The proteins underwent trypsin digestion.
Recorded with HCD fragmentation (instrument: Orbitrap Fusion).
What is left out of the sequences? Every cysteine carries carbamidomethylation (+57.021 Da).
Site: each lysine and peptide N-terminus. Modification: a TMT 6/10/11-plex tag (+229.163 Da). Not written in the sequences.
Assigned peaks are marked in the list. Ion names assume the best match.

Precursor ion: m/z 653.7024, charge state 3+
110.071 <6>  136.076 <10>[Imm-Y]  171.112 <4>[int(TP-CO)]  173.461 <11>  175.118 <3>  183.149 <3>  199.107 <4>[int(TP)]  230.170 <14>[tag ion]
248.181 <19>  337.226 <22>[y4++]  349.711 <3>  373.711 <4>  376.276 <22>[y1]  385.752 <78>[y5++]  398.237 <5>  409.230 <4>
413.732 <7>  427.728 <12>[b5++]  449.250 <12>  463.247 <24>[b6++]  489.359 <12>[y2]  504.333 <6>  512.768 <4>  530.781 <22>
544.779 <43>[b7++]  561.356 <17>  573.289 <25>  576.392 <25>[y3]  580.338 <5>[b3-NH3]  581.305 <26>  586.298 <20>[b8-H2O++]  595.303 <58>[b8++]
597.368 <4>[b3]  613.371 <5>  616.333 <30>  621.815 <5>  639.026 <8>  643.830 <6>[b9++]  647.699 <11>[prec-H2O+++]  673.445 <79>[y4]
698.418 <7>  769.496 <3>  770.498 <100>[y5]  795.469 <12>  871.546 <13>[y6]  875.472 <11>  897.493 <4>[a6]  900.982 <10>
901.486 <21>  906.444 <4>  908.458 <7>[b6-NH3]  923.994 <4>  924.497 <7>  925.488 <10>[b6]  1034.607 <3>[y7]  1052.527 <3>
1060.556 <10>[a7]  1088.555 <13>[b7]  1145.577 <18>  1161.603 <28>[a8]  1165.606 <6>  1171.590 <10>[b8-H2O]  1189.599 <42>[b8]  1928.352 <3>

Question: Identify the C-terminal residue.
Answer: K (lysine).

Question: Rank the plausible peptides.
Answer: RPNPCAYTPPSLK
Estimated confidence: confident, 99%

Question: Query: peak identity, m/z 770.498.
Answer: Peak m/z 770.498 -> y5: the last 5 residues (PPSLK), charge 1+.